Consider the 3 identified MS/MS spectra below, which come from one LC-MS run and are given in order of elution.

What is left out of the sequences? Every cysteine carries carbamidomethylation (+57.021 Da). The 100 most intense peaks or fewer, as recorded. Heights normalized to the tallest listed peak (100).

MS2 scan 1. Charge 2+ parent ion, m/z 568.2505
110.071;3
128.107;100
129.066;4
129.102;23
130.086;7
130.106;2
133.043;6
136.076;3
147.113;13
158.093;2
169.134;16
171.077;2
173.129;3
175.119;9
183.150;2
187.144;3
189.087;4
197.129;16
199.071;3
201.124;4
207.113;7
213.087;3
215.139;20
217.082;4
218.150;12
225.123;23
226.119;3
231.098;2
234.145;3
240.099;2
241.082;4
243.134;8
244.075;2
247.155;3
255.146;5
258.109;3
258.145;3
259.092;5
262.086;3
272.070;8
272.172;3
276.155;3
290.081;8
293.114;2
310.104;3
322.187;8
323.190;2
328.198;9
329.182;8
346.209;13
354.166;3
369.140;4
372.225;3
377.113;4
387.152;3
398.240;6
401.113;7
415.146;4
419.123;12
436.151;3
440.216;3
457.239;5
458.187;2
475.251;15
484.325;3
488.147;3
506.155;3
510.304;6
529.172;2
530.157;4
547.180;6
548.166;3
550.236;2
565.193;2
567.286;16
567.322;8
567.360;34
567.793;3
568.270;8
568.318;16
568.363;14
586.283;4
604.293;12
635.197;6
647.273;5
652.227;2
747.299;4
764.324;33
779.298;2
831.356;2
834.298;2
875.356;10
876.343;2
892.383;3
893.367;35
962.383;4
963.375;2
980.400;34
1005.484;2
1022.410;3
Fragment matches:
* 147.113 = y(1) +K
* 218.150 = y(2) +A
* 346.209 = y(3) +Q
* 475.251 = y(4) +E
* 604.293 = y(5) +E
* 764.324 = y(6) +C
* 893.367 = y(7) +E
* 980.400 = y(8) +S
* 243.134 = b(2) +[+42.0106]-LS
* 129.102 = y(1)-18
* 130.086 = y(1)-17
* 201.124 = y(2)-17
* 328.198 = y(3)-18
* 329.182 = y(3)-17
* 457.239 = y(4)-18
* 586.283 = y(5)-18
* 747.299 = y(6)-17
* 875.356 = y(7)-18
* 876.343 = y(7)-17
* 962.383 = y(8)-18
* 225.123 = b(2)-18
* 354.166 = b(3)-18
* 128.107 = a(1)
* 215.139 = a(2)
* 189.087 = internal-SE-28
* 199.071 = internal-SE-18
* 217.082 = internal-SE
* 231.098 = internal-EE-28
* 240.099 = internal-EQ-18
* 241.082 = internal-EE-18
* 258.109 = internal-EQ
* 259.092 = internal-EE
* 262.086 = internal-EC-28
* 272.070 = internal-EC-18
* 290.081 = internal-EC
* 369.140 = internal-EEQ-18
* 377.113 = internal-SEC
* 387.152 = internal-EEQ
* 401.113 = internal-ECE-18
* 419.123 = internal-ECE
* 458.187 = internal-EEQA
* 506.155 = internal-SECE
* 547.180 = internal-CEEQ
* 548.166 = internal-ECEE
* 133.043 = Imm-C(cam)
* 130.106 = y(1)-18 isotope
Peptide call: [+42.0106]-LSECEEQAK
Confidence in the match: 99%
Next best: none in contention
Modified residues: acetylation on the N-terminus
Calculated monoisotopic mass: 1134.4863 Da
Cleavages seen: 8 of 8

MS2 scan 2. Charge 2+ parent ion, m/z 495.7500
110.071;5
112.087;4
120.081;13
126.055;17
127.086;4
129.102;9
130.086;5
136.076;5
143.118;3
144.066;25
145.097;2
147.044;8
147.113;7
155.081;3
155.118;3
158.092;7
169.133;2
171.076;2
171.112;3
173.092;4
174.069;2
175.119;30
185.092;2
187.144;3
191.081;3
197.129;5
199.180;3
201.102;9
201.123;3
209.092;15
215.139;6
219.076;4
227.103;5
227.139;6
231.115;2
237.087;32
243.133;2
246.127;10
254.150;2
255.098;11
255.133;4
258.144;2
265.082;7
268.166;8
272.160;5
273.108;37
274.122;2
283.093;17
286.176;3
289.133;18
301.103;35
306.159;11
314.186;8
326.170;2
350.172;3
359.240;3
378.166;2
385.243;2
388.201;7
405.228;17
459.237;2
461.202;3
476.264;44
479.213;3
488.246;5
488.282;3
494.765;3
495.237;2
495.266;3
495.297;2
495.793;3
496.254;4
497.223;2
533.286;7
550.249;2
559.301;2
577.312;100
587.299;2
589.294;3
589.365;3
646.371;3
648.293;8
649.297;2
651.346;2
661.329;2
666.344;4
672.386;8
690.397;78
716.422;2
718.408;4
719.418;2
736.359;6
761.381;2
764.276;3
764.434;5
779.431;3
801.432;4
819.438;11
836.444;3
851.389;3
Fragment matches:
* 175.119 = y(1) +R
* 306.159 = y(2) +M
* 405.228 = y(3) +V
* 476.264 = y(4) +A
* 577.312 = y(5) +T
* 690.397 = y(6) +L
* 819.438 = y(7) +E
* 301.103 = b(2) +[+42.0106]-EE
* 158.092 = y(1)-17
* 289.133 = y(2)-17
* 388.201 = y(3)-17
* 459.237 = y(4)-17
* 559.301 = y(5)-18
* 672.386 = y(6)-18
* 801.432 = y(7)-18
* 283.093 = b(2)-18
* 144.066 = a(1)
* 273.108 = a(2)
* 143.118 = internal-AV-28
* 145.097 = internal-TA-28
* 155.081 = internal-TA-18
* 171.112 = internal-AV
* 173.092 = internal-TA
* 187.144 = internal-LT-28
* 197.129 = internal-LT-18
* 215.139 = internal-LT
* 231.115 = internal-VM
* 243.133 = internal-EL
* 254.150 = internal-TAV-18
* 268.166 = internal-LTA-18
* 272.160 = internal-TAV
* 286.176 = internal-LTA
* 385.243 = internal-LTAV
* 112.087 = Imm-R-17
Peptide call: [+42.0106]-EELTAVMR
Confidence in the match: 99%
Next best: none in contention
Modified residues: acetylation on the N-terminus
Calculated monoisotopic mass: 989.4852 Da
Cleavages seen: 7 of 7

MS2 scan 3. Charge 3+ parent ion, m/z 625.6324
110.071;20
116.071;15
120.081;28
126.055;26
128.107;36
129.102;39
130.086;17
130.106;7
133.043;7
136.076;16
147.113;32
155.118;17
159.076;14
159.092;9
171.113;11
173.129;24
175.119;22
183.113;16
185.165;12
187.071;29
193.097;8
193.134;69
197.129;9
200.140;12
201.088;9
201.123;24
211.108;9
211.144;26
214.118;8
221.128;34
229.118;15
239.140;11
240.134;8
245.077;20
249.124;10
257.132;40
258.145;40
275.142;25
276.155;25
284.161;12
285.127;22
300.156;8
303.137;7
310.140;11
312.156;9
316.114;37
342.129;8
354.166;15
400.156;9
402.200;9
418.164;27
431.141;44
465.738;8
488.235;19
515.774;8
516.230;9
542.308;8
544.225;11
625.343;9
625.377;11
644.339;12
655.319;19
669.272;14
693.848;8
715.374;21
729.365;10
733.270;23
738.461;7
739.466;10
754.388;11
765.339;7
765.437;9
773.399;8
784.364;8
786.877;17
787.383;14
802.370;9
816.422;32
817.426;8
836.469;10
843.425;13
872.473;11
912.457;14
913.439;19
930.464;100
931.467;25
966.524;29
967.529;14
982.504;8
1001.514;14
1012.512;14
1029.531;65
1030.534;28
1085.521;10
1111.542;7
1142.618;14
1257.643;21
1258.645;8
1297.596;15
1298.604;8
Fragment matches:
* 147.113 = y(1) +K
* 276.155 = y(2) +E
* 488.235 = y(4) +PD
* 644.339 = y(5) +R
* 715.374 = y(6) +A
* 816.422 = y(7) +T
* 930.464 = y(8) +N
* 465.738 = y(8)(2+)
* 1029.531 = y(9) +V
* 1142.618 = y(10) +I
* 1257.643 = y(11) +D
* 693.848 = y(12)(2+) +E
* 729.365 = y(13)(2+) +A
* 786.877 = y(14)(2+) +D
* 843.425 = y(15)(2+) +L
* 303.137 = b(2) +[+42.0106]-M[+15.9949]L
* 418.164 = b(3) +D
* 733.270 = b(6) +AED
* 129.102 = y(1)-18
* 130.086 = y(1)-17
* 258.145 = y(2)-18
* 912.457 = y(8)-18
* 913.439 = y(8)-17
* 1012.512 = y(9)-17
* 239.140 = b(2)-64
* 285.127 = b(2)-18
* 354.166 = b(3)-64
* 400.156 = b(3)-18
* 669.272 = b(6)-64
* 275.142 = a(2)
* 300.156 = internal-LDA
* 316.114 = internal-DAE
* 342.129 = internal-PDE
* 431.141 = internal-DAED
* 130.106 = y(1)-18 isotope
* 787.383 = y(14)(2+) isotope
* 817.426 = y(7) isotope
* 931.467 = y(8) isotope
* 1030.534 = y(9) isotope
* 1258.645 = y(11) isotope
Peptide call: [+42.0106]-M[+15.9949]LDAEDIVNTARPDEK
Confidence in the match: 99%
Next best: none in contention
Modified residues: acetylation on the N-terminus and oxidation on M1
Calculated monoisotopic mass: 1873.8728 Da
Cleavages seen: 14 of 15

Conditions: Derived from Homo sapiens. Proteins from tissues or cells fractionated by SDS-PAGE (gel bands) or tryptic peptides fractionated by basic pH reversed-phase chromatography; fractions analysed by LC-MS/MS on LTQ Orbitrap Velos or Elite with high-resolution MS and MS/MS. The sample: clinical group: histologically normal; time: adult; material: testis; extract: SDS-PAGE gel protein fractionation; method: gel fractionation, LTQ Orbitrap Elite; fraction: 08. The proteins had been digested by trypsin. The data were collected using HCD fragmentation.